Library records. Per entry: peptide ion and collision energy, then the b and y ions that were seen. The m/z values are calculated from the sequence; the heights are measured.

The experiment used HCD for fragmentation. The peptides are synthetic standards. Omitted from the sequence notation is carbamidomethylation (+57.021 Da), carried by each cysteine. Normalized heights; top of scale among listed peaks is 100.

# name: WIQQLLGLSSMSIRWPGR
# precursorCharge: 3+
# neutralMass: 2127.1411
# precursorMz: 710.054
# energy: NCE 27
#ProductMz	Abund	assignment
914.996	100.0	y16(2+)
850.967	47.8	y15(2+)
673.854	43.9	y12(2+)
730.396	38.5	y13(2+)
786.938	30.9	y14(2+)
971.538	17.1	y17(2+)
300.171	11.4	b2
588.801	10.5	y10(2+)
428.229	9.3	b3

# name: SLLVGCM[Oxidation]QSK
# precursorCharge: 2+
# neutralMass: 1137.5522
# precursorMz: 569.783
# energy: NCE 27
#ProductMz	Abund	assignment
726.291	100.0	y6
825.359	62.4	y7
314.207	55.0	b3
201.123	50.4	b2
938.443	30.8	y8
469.725	26.5	y8(2+)
413.183	13.0	y7(2+)
669.269	8.9	y5
413.276	7.7	b4
147.113	2.9	y1
509.239	2.6	y4
234.145	2.4	y2
526.267	1.7	y9(2+)
362.203	1.7	y3
363.649	1.4	y6(2+)
470.297	0.8	b5
992.454	0.4	b9
630.328	0.3	b6

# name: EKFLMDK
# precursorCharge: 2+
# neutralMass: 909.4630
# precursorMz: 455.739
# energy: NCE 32
#ProductMz	Abund	assignment
393.180	100.0	y3
653.333	92.7	y5
262.140	87.6	y2
506.264	56.2	y4
147.113	49.9	y1
391.217	15.2	y6(2+)
405.213	12.4	b3
258.145	6.5	b2
781.428	3.8	y6
764.365	2.2	b6
518.297	1.5	b4
327.170	1.2	y5(2+)
649.338	1.0	b5

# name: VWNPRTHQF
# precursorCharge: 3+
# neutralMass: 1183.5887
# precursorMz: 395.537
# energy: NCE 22
#ProductMz	Abund	assignment
543.267	100.0	y8(2+)
450.228	37.8	y7(2+)
785.405	9.6	y6
393.206	7.0	y6(2+)
166.086	5.8	y1
286.155	5.2	b2
446.233	3.2	b7(2+)
510.262	3.0	b8(2+)
294.145	2.8	y2
400.198	0.7	b3
891.458	0.7	b7
899.448	0.6	y7
532.251	0.4	y4
431.204	0.4	y3

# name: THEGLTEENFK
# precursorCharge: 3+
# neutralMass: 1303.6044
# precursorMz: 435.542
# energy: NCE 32
#ProductMz	Abund	assignment
425.178	100.0	b4
239.114	84.4	b2
147.113	81.6	y1
666.309	71.5	y5
538.262	69.3	b5
537.267	67.2	y4
294.181	51.6	y2
408.224	35.5	y3
368.156	32.8	b3
767.357	20.7	y6
320.158	9.3	b6(2+)
768.352	9.0	b7
639.310	6.1	b6
269.635	4.7	b5(2+)
384.182	3.8	y6(2+)

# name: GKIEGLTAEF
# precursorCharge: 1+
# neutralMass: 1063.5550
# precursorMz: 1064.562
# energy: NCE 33
#ProductMz	Abund	assignment
598.356	100.0	b6
770.441	79.5	b8
899.483	70.6	b9
485.272	63.1	b5
428.250	60.8	b4
186.124	59.6	b2
699.404	58.0	b7
299.208	29.4	b3
295.129	11.3	y2
366.166	9.3	y3
766.362	7.2	y7
637.319	6.2	y6

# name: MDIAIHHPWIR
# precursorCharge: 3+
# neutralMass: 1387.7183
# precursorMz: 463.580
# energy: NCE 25
#ProductMz	Abund	assignment
629.346	100.0	y10(2+)
571.833	68.6	y9(2+)
515.291	54.3	y8(2+)
571.335	37.5	y4
247.075	26.1	b2
708.394	25.0	y5
423.230	22.4	y6(2+)
479.772	17.2	y7(2+)
286.171	16.2	y4(2+)
845.453	9.2	y6
354.701	7.8	y5(2+)
458.229	7.5	b8(2+)
175.119	7.4	y1
360.159	5.7	b3
818.398	4.2	b7
288.203	3.9	y2
681.339	3.6	b6
431.196	3.1	b4
409.703	2.4	b7(2+)
474.282	1.7	y3
958.537	1.6	y7
544.280	1.2	b5